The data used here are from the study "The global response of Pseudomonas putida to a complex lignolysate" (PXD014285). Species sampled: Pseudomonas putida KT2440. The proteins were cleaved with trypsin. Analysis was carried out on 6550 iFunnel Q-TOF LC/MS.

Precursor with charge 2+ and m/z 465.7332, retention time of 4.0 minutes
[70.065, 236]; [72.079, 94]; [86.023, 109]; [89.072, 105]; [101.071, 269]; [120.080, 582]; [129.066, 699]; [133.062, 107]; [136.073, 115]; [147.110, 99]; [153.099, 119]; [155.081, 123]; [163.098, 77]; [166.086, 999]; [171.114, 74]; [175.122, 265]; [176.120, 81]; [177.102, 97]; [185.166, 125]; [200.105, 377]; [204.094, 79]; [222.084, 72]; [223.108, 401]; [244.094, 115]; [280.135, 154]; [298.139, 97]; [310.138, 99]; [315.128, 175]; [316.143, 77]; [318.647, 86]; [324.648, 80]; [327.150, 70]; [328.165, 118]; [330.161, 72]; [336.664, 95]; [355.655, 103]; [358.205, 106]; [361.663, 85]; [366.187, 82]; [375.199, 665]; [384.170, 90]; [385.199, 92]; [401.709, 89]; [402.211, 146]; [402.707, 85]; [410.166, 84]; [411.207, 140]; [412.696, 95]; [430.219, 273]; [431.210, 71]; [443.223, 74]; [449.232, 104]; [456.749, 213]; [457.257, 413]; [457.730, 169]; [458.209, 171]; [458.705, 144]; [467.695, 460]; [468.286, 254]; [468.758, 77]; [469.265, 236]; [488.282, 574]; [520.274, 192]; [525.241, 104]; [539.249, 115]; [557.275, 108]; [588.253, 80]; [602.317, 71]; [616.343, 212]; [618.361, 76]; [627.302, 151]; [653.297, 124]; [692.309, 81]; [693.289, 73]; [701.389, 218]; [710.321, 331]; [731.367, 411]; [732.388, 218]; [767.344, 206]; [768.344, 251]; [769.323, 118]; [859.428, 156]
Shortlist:
#1 AGADQLAER 99%
PTMs: none
Formula: C37H63N13O15
Monoisotopic mass: 929.4567 Da
Error: -5.2 ppm
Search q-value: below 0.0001
Protein match: dihydrouracil dehydrogenase (NAD(+)) (pydX, Q88FQ1)
Residues the ladder does not order: none
Marked peaks: 101.071 a2 | 129.066 b2 | 175.122 y1 | 200.105 b3 | 244.094 int GAD | 315.128 b4 | 366.187 y6++ | 375.199 y3 | 401.709 y7++ | 430.219 y8++ | 488.282 y4 | 539.249 b6-NH3 | 616.343 y5 | 627.302 b7 | 731.367 y6 | 859.428 y8